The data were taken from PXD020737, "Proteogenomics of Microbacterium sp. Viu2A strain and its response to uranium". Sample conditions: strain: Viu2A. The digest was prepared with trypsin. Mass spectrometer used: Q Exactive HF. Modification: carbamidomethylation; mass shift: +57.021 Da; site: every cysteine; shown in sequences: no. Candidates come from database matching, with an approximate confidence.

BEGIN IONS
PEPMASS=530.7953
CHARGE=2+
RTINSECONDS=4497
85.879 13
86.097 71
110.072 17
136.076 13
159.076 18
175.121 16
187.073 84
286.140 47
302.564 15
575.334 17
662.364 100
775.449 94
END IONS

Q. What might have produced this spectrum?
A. DAVISMGIVR (confidence 99%)

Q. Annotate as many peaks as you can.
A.
86.097,immonium L/I
159.076,a2
175.121,y1
187.073,b2
286.140,b3
575.334,y5
662.364,y6
775.449,y7